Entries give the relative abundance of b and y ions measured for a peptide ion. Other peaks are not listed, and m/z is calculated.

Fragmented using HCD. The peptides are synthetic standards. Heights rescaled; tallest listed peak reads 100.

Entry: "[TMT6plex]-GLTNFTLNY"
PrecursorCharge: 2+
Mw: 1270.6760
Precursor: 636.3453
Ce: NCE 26
msms:
  - m_z: 182.08
    y: 18
    annotation: "y_1"
  - m_z: 296.12
    y: 37
    annotation: "y_2"
  - m_z: 615.37
    y: 59
    annotation: "b_4"
  - m_z: 762.43
    y: 60
    annotation: "b_5"
  - m_z: 863.48
    y: 100
    annotation: "b_6"
  - m_z: 976.57
    y: 98
    annotation: "b_7"
  - m_z: 1090.61
    y: 21
    annotation: "b_8"

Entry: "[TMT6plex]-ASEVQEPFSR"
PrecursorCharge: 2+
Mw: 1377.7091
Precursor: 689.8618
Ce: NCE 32
msms:
  - m_z: 175.12
    y: 30
    annotation: "y_1"
  - m_z: 262.15
    y: 5
    annotation: "y_2"
  - m_z: 301.21
    y: 28
    annotation: "b_1"
  - m_z: 388.24
    y: 9
    annotation: "b_2"
  - m_z: 409.22
    y: 1
    annotation: "y_3"
  - m_z: 506.27
    y: 100
    annotation: "y_4"
  - m_z: 517.28
    y: 35
    annotation: "b_3"
  - m_z: 616.35
    y: 30
    annotation: "b_4"
  - m_z: 635.31
    y: 7
    annotation: "y_5"
  - m_z: 744.41
    y: 39
    annotation: "b_5"
  - m_z: 763.37
    y: 9
    annotation: "y_6"
  - m_z: 862.44
    y: 18
    annotation: "y_7"
  - m_z: 873.45
    y: 84
    annotation: "b_6"
  - m_z: 970.50
    y: 2
    annotation: "b_7"
  - m_z: 991.48
    y: 6
    annotation: "y_8"
  - m_z: 1078.52
    y: 23
    annotation: "y_9"
  - m_z: 1117.57
    y: 6
    annotation: "b_8"
  - m_z: 1204.60
    y: 9
    annotation: "b_9"

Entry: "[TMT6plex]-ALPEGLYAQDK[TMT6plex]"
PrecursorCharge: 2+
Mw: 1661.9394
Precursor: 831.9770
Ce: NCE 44
msms:
  - m_z: 301.21
    y: 100
    annotation: "b_1"
  - m_z: 376.28
    y: 35
    annotation: "y_1"
  - m_z: 414.29
    y: 36
    annotation: "b_2"
  - m_z: 491.30
    y: 7
    annotation: "y_2"
  - m_z: 619.36
    y: 6
    annotation: "y_3"
  - m_z: 640.39
    y: 3
    annotation: "b_4"
  - m_z: 690.40
    y: 7
    annotation: "y_4"
  - m_z: 697.41
    y: 7
    annotation: "b_5"
  - m_z: 810.49
    y: 4
    annotation: "b_6"
  - m_z: 853.46
    y: 4
    annotation: "y_5"
  - m_z: 973.56
    y: 1
    annotation: "b_7"
  - m_z: 1023.57
    y: 2
    annotation: "y_7"
  - m_z: 1249.66
    y: 3
    annotation: "y_9"

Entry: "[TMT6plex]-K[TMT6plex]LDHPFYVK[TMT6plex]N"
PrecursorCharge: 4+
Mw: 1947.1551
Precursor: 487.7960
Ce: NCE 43
msms:
  - m_z: 133.06
    y: 1
    annotation: "y_1"
  - m_z: 294.22
    y: 2
    annotation: "b_1++"
  - m_z: 318.20
    y: 2
    annotation: "b_4+++"
  - m_z: 350.76
    y: 2
    annotation: "b_2++"
  - m_z: 408.27
    y: 100
    annotation: "b_3++"
  - m_z: 476.80
    y: 40
    annotation: "b_4++"
  - m_z: 490.32
    y: 13
    annotation: "y_2"
  - m_z: 525.33
    y: 1
    annotation: "b_5++"
  - m_z: 587.43
    y: 1
    annotation: "b_1"
  - m_z: 589.39
    y: 6
    annotation: "y_3"
  - m_z: 598.86
    y: 2
    annotation: "b_6++"
  - m_z: 752.45
    y: 7
    annotation: "y_4"
  - m_z: 815.54
    y: 4
    annotation: "b_3"
  - m_z: 899.52
    y: 1
    annotation: "y_5"

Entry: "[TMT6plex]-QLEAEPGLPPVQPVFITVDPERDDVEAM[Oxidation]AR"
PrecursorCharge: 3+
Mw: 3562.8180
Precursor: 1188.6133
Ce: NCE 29
msms:
  - m_z: 175.12
    y: 7
    annotation: "y_1"
  - m_z: 358.23
    y: 20
    annotation: "b_1"
  - m_z: 464.23
    y: 10
    annotation: "y_4"
  - m_z: 471.31
    y: 13
    annotation: "b_2"
  - m_z: 539.75
    y: 7
    annotation: "y_9++"
  - m_z: 600.36
    y: 23
    annotation: "b_3"
  - m_z: 652.80
    y: 100
    annotation: "y_11++"
  - m_z: 671.39
    y: 17
    annotation: "b_4"
  - m_z: 692.34
    y: 17
    annotation: "y_6"
  - m_z: 800.44
    y: 83
    annotation: "b_5"
  - m_z: 807.37
    y: 7
    annotation: "y_7"
  - m_z: 954.51
    y: 10
    annotation: "b_7"
  - m_z: 1038.51
    y: 7
    annotation: "y_18++"
  - m_z: 1067.59
    y: 67
    annotation: "b_8"
  - m_z: 1249.12
    y: 40
    annotation: "y_22++"
  - m_z: 1304.59
    y: 17
    annotation: "y_11"
  - m_z: 1360.77
    y: 3
    annotation: "b_11"
  - m_z: 1379.24
    y: 7
    annotation: "b_23++"
  - m_z: 1382.70
    y: 53
    annotation: "y_25++"
  - m_z: 1447.22
    y: 7
    annotation: "y_26++"
  - m_z: 1482.74
    y: 10
    annotation: "y_27++"
  - m_z: 1488.83
    y: 10
    annotation: "b_12"
  - m_z: 1547.26
    y: 7
    annotation: "y_28++"
  - m_z: 1550.81
    y: 7
    annotation: "b_26++"
  - m_z: 1603.81
    y: 7
    annotation: "y_29++"

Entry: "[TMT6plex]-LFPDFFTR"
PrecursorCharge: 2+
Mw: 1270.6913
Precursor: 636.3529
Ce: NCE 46
msms:
  - m_z: 175.12
    y: 85
    annotation: "y_1"
  - m_z: 276.17
    y: 16
    annotation: "y_2"
  - m_z: 343.25
    y: 100
    annotation: "b_1"
  - m_z: 423.24
    y: 10
    annotation: "y_3"
  - m_z: 490.32
    y: 68
    annotation: "b_2"
  - m_z: 570.30
    y: 85
    annotation: "y_4"
  - m_z: 587.38
    y: 2
    annotation: "b_3"
  - m_z: 685.33
    y: 5
    annotation: "y_5"
  - m_z: 702.40
    y: 76
    annotation: "b_4"
  - m_z: 782.38
    y: 12
    annotation: "y_6"
  - m_z: 849.47
    y: 7
    annotation: "b_5"
  - m_z: 929.45
    y: 6
    annotation: "y_7"

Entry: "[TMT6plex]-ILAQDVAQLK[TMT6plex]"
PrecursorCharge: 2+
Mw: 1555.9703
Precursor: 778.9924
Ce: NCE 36
msms:
  - m_z: 343.25
    y: 84
    annotation: "b_1"
  - m_z: 376.28
    y: 57
    annotation: "y_1"
  - m_z: 456.34
    y: 59
    annotation: "b_2"
  - m_z: 489.36
    y: 36
    annotation: "y_2"
  - m_z: 527.38
    y: 39
    annotation: "b_3"
  - m_z: 617.42
    y: 29
    annotation: "y_3"
  - m_z: 655.43
    y: 18
    annotation: "b_4"
  - m_z: 688.46
    y: 38
    annotation: "y_4"
  - m_z: 770.46
    y: 100
    annotation: "b_5"
  - m_z: 787.52
    y: 42
    annotation: "y_5"
  - m_z: 869.53
    y: 27
    annotation: "b_6"
  - m_z: 902.55
    y: 22
    annotation: "y_6"
  - m_z: 940.57
    y: 24
    annotation: "b_7"
  - m_z: 1030.61
    y: 18
    annotation: "y_7"
  - m_z: 1068.63
    y: 24
    annotation: "b_8"
  - m_z: 1101.65
    y: 30
    annotation: "y_8"
  - m_z: 1181.71
    y: 11
    annotation: "b_9"
  - m_z: 1214.73
    y: 36
    annotation: "y_9"

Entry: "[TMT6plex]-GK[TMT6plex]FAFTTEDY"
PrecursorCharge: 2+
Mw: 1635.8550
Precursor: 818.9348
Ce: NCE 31
msms:
  - m_z: 182.08
    y: 5
    annotation: "y_1"
  - m_z: 287.19
    y: 1
    annotation: "b_1"
  - m_z: 297.11
    y: 5
    annotation: "y_2"
  - m_z: 505.32
    y: 21
    annotation: "b_5++"
  - m_z: 527.20
    y: 1
    annotation: "y_4"
  - m_z: 555.84
    y: 29
    annotation: "b_6++"
  - m_z: 606.36
    y: 19
    annotation: "b_7++"
  - m_z: 644.45
    y: 3
    annotation: "b_2"
  - m_z: 670.88
    y: 37
    annotation: "b_8++"
  - m_z: 728.40
    y: 100
    annotation: "b_9++"
  - m_z: 791.52
    y: 4
    annotation: "b_3"
  - m_z: 862.56
    y: 9
    annotation: "b_4"
  - m_z: 1009.62
    y: 8
    annotation: "b_5"
  - m_z: 1110.67
    y: 5
    annotation: "b_6"
  - m_z: 1211.72
    y: 2
    annotation: "b_7"
  - m_z: 1340.76
    y: 2
    annotation: "b_8"
  - m_z: 1455.79
    y: 1
    annotation: "b_9"

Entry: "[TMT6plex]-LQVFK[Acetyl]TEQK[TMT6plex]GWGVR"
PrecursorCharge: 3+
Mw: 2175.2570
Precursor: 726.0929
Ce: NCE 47
msms:
  - m_z: 175.12
    y: 52
    annotation: "y_1"
  - m_z: 274.19
    y: 4
    annotation: "y_2"
  - m_z: 331.21
    y: 13
    annotation: "y_3"
  - m_z: 343.25
    y: 70
    annotation: "b_1"
  - m_z: 466.29
    y: 1
    annotation: "y_6++"
  - m_z: 471.31
    y: 100
    annotation: "b_2"
  - m_z: 517.29
    y: 7
    annotation: "y_4"
  - m_z: 570.38
    y: 40
    annotation: "b_3"
  - m_z: 574.31
    y: 14
    annotation: "y_5"
  - m_z: 645.36
    y: 1
    annotation: "y_9++"
  - m_z: 717.45
    y: 18
    annotation: "b_4"
  - m_z: 730.41
    y: 2
    annotation: "y_10++"
  - m_z: 803.95
    y: 1
    annotation: "y_11++"
  - m_z: 887.56
    y: 8
    annotation: "b_5"
  - m_z: 931.57
    y: 5
    annotation: "y_6"
  - m_z: 988.60
    y: 3
    annotation: "b_6"
  - m_z: 1059.63
    y: 4
    annotation: "y_7"
  - m_z: 1117.65
    y: 2
    annotation: "b_7"
  - m_z: 1188.67
    y: 2
    annotation: "y_8"
  - m_z: 1245.70
    y: 2
    annotation: "b_8"
  - m_z: 1289.72
    y: 4
    annotation: "y_9"
  - m_z: 1459.82
    y: 4
    annotation: "y_10"
  - m_z: 1606.89
    y: 2
    annotation: "y_11"

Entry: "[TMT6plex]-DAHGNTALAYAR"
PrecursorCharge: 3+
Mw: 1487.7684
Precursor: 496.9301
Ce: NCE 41
msms:
  - m_z: 175.12
    y: 41
    annotation: "y_1"
  - m_z: 246.16
    y: 8
    annotation: "y_2"
  - m_z: 277.15
    y: 65
    annotation: "b_3++"
  - m_z: 305.66
    y: 35
    annotation: "b_4++"
  - m_z: 345.20
    y: 58
    annotation: "b_1"
  - m_z: 362.68
    y: 37
    annotation: "b_5++"
  - m_z: 409.22
    y: 17
    annotation: "y_3"
  - m_z: 413.21
    y: 9
    annotation: "b_6++"
  - m_z: 416.23
    y: 100
    annotation: "b_2"
  - m_z: 448.72
    y: 5
    annotation: "b_7++"
  - m_z: 480.26
    y: 42
    annotation: "y_4"
  - m_z: 505.27
    y: 1
    annotation: "b_8++"
  - m_z: 553.29
    y: 19
    annotation: "b_3"
  - m_z: 593.34
    y: 38
    annotation: "y_5"
  - m_z: 610.31
    y: 9
    annotation: "b_4"
  - m_z: 664.38
    y: 23
    annotation: "y_6"
  - m_z: 724.36
    y: 4
    annotation: "b_5"
  - m_z: 765.43
    y: 11
    annotation: "y_7"
  - m_z: 879.47
    y: 5
    annotation: "y_8"
  - m_z: 936.49
    y: 9
    annotation: "y_9"

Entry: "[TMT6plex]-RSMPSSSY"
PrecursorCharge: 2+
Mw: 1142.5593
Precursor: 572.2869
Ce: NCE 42
msms:
  - m_z: 182.08
    y: 100
    annotation: "y_1"
  - m_z: 269.11
    y: 44
    annotation: "y_2"
  - m_z: 351.20
    y: 26
    annotation: "b_4++"
  - m_z: 386.27
    y: 17
    annotation: "b_1"
  - m_z: 394.72
    y: 36
    annotation: "b_5++"
  - m_z: 438.23
    y: 18
    annotation: "b_6++"
  - m_z: 481.75
    y: 20
    annotation: "b_7++"
  - m_z: 540.23
    y: 16
    annotation: "y_5"
  - m_z: 604.34
    y: 21
    annotation: "b_3"
  - m_z: 788.43
    y: 17
    annotation: "b_5"
  - m_z: 875.46
    y: 17
    annotation: "b_6"
  - m_z: 962.49
    y: 9
    annotation: "b_7"